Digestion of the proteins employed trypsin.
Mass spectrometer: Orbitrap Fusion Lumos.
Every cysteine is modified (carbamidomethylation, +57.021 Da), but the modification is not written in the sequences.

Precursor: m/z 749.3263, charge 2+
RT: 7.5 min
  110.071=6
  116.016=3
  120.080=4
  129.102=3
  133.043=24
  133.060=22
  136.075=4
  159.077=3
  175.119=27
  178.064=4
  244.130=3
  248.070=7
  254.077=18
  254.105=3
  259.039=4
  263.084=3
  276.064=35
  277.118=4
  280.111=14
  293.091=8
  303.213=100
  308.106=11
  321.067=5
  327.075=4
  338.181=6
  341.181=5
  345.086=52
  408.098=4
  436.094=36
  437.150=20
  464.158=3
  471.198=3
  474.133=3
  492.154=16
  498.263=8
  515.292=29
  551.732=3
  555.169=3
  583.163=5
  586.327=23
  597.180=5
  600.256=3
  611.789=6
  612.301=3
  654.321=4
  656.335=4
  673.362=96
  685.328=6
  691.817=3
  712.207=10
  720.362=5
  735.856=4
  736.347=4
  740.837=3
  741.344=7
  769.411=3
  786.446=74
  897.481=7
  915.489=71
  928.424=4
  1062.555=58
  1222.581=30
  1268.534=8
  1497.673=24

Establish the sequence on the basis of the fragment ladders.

The neutral mass is 1496.638 Da for the 2+ precursor at m/z 749.3263.

y ladder, read from the C-terminal end, beginning with water plus a proton (19.018):
y1 175.119: +156.101 = R
y2 303.213: +128.094 = K
y4 515.292: +212.079 = a gap, perhaps D + P
y5 586.327: +71.035 = A
y6 673.362: +87.035 = S
y7 786.446: +113.084 = L/I
y8 915.489: +129.043 = E
y9 1062.555: +147.066 = F
y10 1222.581: +160.026 = C(+57.02)
The whole peptide (MH+) lies 275.06 above the last y ion, matching a gap, perhaps C(+57.02) + D

b series | from N-terminus | start H+ (1.007):
b2 276.064: +275.057 = a gap, perhaps C(+57.02) + D
b3 436.094: +160.030 = C(+57.02)
b4 583.163: +147.069 = F
b5 712.207: +129.044 = E

Partial sequence: <275.057>CFELSA<212.079>KR. Leu and Ile weigh the same, so both are written L.

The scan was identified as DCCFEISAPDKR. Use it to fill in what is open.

Gap 275.057 -> DC[+57.0215] (275.058)
Gap 212.079 -> PD (212.080)
Whole peptide: calculated 1496.639 Da, measured 1496.638.

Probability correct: 99%
Peaks accounted for:
175.119 y1
303.213 y2
515.292 y4
586.327 y5
673.362 y6
786.446 y7
915.489 y8
1062.555 y9
1222.581 y10
611.789 y10++
691.817 y11++
276.064 b2
436.094 b3
583.163 b4
712.207 b5
498.263 y4-NH3
656.335 y6-NH3
769.411 y7-NH3
897.481 y8-H2O
248.070 a2
408.098 a3
555.169 a4
159.077 internal SA
244.130 internal DK
277.118 internal FE
280.111 internal CF-CO
308.106 internal CF
321.067 internal CC
341.181 internal PDK
437.150 internal CFE
597.180 internal CCFE
120.080 imm F
133.043 imm C(cam)